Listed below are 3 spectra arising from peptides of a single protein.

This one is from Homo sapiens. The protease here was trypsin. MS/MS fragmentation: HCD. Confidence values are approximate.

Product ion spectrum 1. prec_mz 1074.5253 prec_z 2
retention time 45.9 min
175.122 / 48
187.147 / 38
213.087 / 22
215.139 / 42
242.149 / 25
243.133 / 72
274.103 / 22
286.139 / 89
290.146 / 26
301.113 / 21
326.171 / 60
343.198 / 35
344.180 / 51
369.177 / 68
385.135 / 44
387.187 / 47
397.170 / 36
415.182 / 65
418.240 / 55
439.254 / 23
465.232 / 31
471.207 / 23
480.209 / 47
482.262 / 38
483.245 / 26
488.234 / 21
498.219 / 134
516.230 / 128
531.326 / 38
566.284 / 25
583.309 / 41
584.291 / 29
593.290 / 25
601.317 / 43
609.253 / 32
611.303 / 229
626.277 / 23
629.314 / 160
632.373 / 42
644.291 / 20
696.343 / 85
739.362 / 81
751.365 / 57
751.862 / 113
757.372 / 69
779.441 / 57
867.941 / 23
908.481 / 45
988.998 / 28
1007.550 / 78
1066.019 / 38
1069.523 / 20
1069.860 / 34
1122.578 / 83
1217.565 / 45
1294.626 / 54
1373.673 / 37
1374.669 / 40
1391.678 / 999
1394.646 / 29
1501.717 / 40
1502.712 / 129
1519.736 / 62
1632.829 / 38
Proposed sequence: GDLETLQPGDDVEFTIKDR (prob. 99%)
Peak labels:
175.122 / 48 [y1]
187.147 / 38 [n/a]
213.087 / 22 [n/a]
215.139 / 42 [internal TL]
242.149 / 25 [internal LQ]
243.133 / 72 [internal LE]
274.103 / 22 [n/a]
286.139 / 89 [b3]
290.146 / 26 [y2]
301.113 / 21 [n/a]
326.171 / 60 [internal LET-H2O]
343.198 / 35 [internal TLQ]
344.180 / 51 [internal LET]
369.177 / 68 [n/a]
385.135 / 44 [internal PGDD]
387.187 / 47 [a4]
397.170 / 36 [b4-H2O]
415.182 / 65 [b4]
418.240 / 55 [y3]
439.254 / 23 [n/a]
465.232 / 31 [n/a]
471.207 / 23 [n/a]
480.209 / 47 [n/a]
482.262 / 38 [n/a]
483.245 / 26 [n/a]
488.234 / 21 [a5]
498.219 / 134 [b5-H2O]
516.230 / 128 [b5]
531.326 / 38 [y4]
566.284 / 25 [n/a]
583.309 / 41 [n/a]
584.291 / 29 [n/a]
593.290 / 25 [n/a]
601.317 / 43 [a6]
609.253 / 32 [n/a]
611.303 / 229 [b6-H2O]
626.277 / 23 [n/a]
629.314 / 160 [b6]
632.373 / 42 [y5]
644.291 / 20 [n/a]
696.343 / 85 [y12^2]
739.362 / 81 [b7-H2O]
751.365 / 57 [y13-H2O^2]
751.862 / 113 [y13-NH3^2]
757.372 / 69 [b7]
779.441 / 57 [y6]
867.941 / 23 [n/a]
908.481 / 45 [y7]
988.998 / 28 [n/a]
1007.550 / 78 [y8]
1066.019 / 38 [precursor-NH3^2]
1069.523 / 20 [n/a]
1069.860 / 34 [n/a]
1122.578 / 83 [y9]
1217.565 / 45 [n/a]
1294.626 / 54 [y11]
1373.673 / 37 [y12-H2O]
1374.669 / 40 [y12-H2O 13C]
1391.678 / 999 [y12]
1394.646 / 29 [n/a]
1501.717 / 40 [y13-H2O]
1502.712 / 129 [y13-NH3]
1519.736 / 62 [y13]
1632.829 / 38 [y14]

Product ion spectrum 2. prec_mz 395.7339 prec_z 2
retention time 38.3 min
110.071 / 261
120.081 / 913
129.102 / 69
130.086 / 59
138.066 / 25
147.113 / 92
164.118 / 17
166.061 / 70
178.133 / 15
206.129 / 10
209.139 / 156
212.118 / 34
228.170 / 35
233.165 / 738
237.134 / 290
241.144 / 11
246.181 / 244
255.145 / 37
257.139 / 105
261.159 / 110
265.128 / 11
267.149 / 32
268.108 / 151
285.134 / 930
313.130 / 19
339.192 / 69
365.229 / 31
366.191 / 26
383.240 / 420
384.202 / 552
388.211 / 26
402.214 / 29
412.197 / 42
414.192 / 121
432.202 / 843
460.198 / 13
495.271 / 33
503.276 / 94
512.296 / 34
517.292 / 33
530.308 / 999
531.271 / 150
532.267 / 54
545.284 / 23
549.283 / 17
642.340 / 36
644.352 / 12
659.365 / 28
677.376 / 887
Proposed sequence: LFFHVK (prob. 99%)
Peak labels:
110.071 / 261 [Imm-H]
120.081 / 913 [Imm-F]
129.102 / 69 [y1-H2O]
130.086 / 59 [y1-NH3]
138.066 / 25 [n/a]
147.113 / 92 [y1]
164.118 / 17 [n/a]
166.061 / 70 [n/a]
178.133 / 15 [n/a]
206.129 / 10 [n/a]
209.139 / 156 [internal HV-CO]
212.118 / 34 [n/a]
228.170 / 35 [y2-H2O]
233.165 / 738 [a2]
237.134 / 290 [internal HV]
241.144 / 11 [n/a]
246.181 / 244 [y2]
255.145 / 37 [n/a]
257.139 / 105 [internal FH-CO]
261.159 / 110 [b2]
265.128 / 11 [n/a]
267.149 / 32 [n/a]
268.108 / 151 [n/a]
285.134 / 930 [internal FH]
313.130 / 19 [n/a]
339.192 / 69 [y5^2]
365.229 / 31 [y3-H2O]
366.191 / 26 [n/a]
383.240 / 420 [y3]
384.202 / 552 [internal FHV]
388.211 / 26 [n/a]
402.214 / 29 [n/a]
412.197 / 42 [n/a]
414.192 / 121 [n/a]
432.202 / 843 [internal FFH]
460.198 / 13 [n/a]
495.271 / 33 [n/a]
503.276 / 94 [n/a]
512.296 / 34 [y4-H2O]
517.292 / 33 [a4]
530.308 / 999 [y4]
531.271 / 150 [internal FFHV]
532.267 / 54 [n/a]
545.284 / 23 [b4]
549.283 / 17 [n/a]
642.340 / 36 [n/a]
644.352 / 12 [b5]
659.365 / 28 [n/a]
677.376 / 887 [y5]

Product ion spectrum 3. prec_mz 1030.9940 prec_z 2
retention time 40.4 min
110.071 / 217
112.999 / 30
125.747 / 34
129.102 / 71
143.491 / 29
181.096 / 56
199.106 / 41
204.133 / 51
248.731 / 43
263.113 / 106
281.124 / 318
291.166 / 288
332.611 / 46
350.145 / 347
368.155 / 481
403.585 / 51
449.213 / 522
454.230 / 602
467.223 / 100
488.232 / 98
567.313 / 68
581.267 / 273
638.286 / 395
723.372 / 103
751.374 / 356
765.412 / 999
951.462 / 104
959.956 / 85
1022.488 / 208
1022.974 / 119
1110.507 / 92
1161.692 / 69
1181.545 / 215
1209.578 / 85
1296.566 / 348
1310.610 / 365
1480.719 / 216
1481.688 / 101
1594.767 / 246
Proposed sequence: (+42.01)-THSVNGITEEADPTIYSGK (prob. 99%)
Peak labels:
110.071 / 217 [Imm-H]
112.999 / 30 [n/a]
125.747 / 34 [n/a]
129.102 / 71 [y1-H2O]
143.491 / 29 [n/a]
181.096 / 56 [internal PT-H2O]
199.106 / 41 [internal PT]
204.133 / 51 [y2]
248.731 / 43 [n/a]
263.113 / 106 [b2-H2O]
281.124 / 318 [b2]
291.166 / 288 [y3]
332.611 / 46 [n/a]
350.145 / 347 [b3-H2O]
368.155 / 481 [b3]
403.585 / 51 [n/a]
449.213 / 522 [b4-H2O]
454.230 / 602 [y4]
467.223 / 100 [b4]
488.232 / 98 [n/a]
567.313 / 68 [y5]
581.267 / 273 [b5]
638.286 / 395 [b6]
723.372 / 103 [n/a]
751.374 / 356 [b7]
765.412 / 999 [y7]
951.462 / 104 [n/a]
959.956 / 85 [n/a]
1022.488 / 208 [precursor-NH3^2]
1022.974 / 119 [n/a]
1110.507 / 92 [b10]
1161.692 / 69 [n/a]
1181.545 / 215 [b11]
1209.578 / 85 [y11]
1296.566 / 348 [b12]
1310.610 / 365 [y12]
1480.719 / 216 [y14]
1481.688 / 101 [n/a]
1594.767 / 246 [y15]

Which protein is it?
Cold shock domain-containing protein E1 (CSDE1, O75534).

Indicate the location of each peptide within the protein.
GDLETLQPGDDVEFTIKDR (218-236), THSVNGITEEADPTIYSGK (582-600), LFFHVK (698-703).

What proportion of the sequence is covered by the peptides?
6% (44 of 798 residues).